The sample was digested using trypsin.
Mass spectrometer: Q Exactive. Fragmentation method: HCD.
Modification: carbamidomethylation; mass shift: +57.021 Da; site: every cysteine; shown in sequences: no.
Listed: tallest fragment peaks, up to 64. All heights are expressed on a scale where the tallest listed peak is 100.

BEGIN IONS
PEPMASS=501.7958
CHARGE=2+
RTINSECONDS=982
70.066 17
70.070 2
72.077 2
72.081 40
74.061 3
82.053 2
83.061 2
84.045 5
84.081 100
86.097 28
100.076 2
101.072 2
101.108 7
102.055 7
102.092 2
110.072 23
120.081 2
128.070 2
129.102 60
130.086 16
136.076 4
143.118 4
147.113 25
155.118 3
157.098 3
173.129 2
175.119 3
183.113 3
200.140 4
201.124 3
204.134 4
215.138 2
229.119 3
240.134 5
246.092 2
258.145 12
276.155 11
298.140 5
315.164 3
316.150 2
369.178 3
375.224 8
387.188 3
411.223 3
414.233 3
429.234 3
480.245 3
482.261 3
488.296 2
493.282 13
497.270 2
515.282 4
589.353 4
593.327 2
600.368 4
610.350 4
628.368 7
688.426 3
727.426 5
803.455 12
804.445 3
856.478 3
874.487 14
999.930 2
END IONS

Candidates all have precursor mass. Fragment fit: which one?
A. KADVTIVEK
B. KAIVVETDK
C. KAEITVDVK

The answer is A. Matched b and y ion counts: 15 for A, 5 for B and 5 for C.

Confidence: 99%
Identified fragments:
mz,ion
72.081,immonium V
74.061,immonium T
84.045,immonium E-H2O
84.081,immonium K-NH3
86.097,immonium L/I
101.108,a1
102.055,immonium E
129.102,y1-H2O
130.086,y1-NH3
147.113,y1
173.129,VT-CO internal
183.113,b2-NH3
200.140,b2
201.124,VT internal
215.138,TI internal
229.119,VE internal
258.145,b5++
276.155,y2
298.140,b3-NH3
315.164,b3
316.150,DVT internal
375.224,y3
387.188,ADVT internal
414.233,b4
429.234,y8-NH3++
493.282,prec-NH3++
497.270,b5-H2O
515.282,b5
589.353,y5
600.368,a6
610.350,b6-H2O
628.368,b6
688.426,y6
727.426,b7
803.455,y7
856.478,b8
874.487,y8